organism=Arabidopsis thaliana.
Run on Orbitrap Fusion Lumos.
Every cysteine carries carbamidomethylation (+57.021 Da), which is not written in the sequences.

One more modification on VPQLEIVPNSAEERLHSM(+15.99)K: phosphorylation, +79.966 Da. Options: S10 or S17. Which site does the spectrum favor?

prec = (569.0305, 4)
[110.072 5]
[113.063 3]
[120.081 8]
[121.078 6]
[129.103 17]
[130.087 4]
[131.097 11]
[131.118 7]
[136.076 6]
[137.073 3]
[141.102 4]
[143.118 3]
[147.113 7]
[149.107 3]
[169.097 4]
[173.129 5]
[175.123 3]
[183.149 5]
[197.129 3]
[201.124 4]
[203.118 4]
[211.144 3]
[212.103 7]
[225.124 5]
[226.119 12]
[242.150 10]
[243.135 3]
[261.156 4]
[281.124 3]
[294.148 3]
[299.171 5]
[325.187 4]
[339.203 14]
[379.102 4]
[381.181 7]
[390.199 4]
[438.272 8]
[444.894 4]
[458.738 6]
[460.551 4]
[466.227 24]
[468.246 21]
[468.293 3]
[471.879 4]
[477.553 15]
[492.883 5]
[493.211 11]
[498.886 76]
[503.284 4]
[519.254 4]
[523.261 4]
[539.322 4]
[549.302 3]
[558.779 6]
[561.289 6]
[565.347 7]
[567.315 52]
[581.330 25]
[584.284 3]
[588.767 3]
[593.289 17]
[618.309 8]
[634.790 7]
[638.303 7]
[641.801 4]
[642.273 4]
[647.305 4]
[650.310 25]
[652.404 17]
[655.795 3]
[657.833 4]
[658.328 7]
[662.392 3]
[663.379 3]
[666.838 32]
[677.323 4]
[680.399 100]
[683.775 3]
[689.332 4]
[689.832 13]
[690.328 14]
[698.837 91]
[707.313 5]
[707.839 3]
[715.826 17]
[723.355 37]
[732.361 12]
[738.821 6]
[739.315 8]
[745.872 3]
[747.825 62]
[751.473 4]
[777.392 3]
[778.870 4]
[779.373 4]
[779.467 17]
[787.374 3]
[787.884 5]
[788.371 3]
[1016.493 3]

Looking at y3+ at 381.181, y7++ at 458.738 and y9++ at 558.779, the match is with S10, not with S17. The position is S10, as in VPQLEIVPNS(+79.97)AEERLHSM(+15.99)K.

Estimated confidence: 99%
Identified fragments: 110.072 = imm(H), 129.103 = y1-H2O+, 130.087 = y1-NH3+, 147.113 = y1+, 197.129 = b2+, 212.103 = int. PN, 225.124 = int. LE-H2O, 226.119 = int. PQ, 242.150 = int. QL, 243.135 = int. LE, 294.148 = y2+, 325.187 = b3+, 339.203 = int. PQL, 379.102 = int. PNS(+79.97), 381.181 = y3+, 438.272 = b4+, 458.738 = y7++, 468.246 = int. PQLE, 498.886 = y12+++, 523.261 = y8++, 539.322 = a5+, 549.302 = b5-H2O+, 558.779 = y9++, 567.315 = b5+, 581.330 = int. PQLEI, 593.289 = y10-H3PO4++, 642.273 = y10++, 650.310 = y16+++, 652.404 = a6+, 662.392 = b6-H2O+, 663.379 = b6-NH3+, 680.399 = b6+, 698.837 = y12-H3PO4++, 715.826 = y12-CH4SO++, 738.821 = y12-H2O++, 739.315 = y12-NH3++, 747.825 = y12++, 751.473 = a7+, 779.467 = b7+